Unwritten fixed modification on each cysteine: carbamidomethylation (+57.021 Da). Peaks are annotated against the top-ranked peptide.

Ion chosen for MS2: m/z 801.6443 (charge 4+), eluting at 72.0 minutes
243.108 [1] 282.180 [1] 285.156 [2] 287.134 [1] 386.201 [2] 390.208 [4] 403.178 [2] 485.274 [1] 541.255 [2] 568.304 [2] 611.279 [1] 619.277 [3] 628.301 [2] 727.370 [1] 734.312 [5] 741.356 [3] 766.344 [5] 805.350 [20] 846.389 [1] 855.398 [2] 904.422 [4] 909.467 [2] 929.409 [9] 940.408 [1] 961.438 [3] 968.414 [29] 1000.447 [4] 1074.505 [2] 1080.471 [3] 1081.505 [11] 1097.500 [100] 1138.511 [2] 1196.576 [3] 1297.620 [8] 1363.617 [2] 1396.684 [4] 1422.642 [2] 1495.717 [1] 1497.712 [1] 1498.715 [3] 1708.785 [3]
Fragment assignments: {"390.208": "y3", "619.277": "y5", "766.344": "y6", "929.409": "y7", "1000.447": "y8", "1097.500": "y9", "1196.576": "y10", "1297.620": "y11", "1396.684": "y12", "734.312": "b6", "805.350": "b7", "403.178": "b7^2", "968.414": "b8", "1081.505": "b9", "541.255": "b9^2", "1138.511": "b10", "1708.785": "b16", "904.422": "b17^2", "1080.471": "y9-17", "741.356": "b7-64", "846.389": "b16-17^2", "243.108": "internal-GGQ", "285.156": "internal-GQV", "287.134": "internal-TNA", "386.201": "internal-GQVT"}
Proposed sequence: M(ox)RETAEAYLGGQVTNAVVTVPAYFNDSQR (confident)
Chemical formula: C138H215N39O47S; Calculated mass: 3202.5353 Da; Precursor mass error: +4.0 ppm; Protein's organism: Sordaria macrospora; Neutral mass: 3202.548 Da

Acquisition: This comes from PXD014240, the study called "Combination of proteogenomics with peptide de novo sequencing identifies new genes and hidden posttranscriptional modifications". The sample material stems from Sordaria macrospora. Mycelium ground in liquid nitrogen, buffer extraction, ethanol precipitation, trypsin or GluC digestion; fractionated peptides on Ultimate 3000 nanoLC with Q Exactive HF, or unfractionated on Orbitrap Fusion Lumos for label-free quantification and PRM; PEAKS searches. Experimental condition: strain: R19027 (wild type); genotype: wild type; genome: PRJNA391581; material: mycelium; time: 7 days; medium: BMM liquid medium; method: trypsin digestion, pH 8. Protease: trypsin.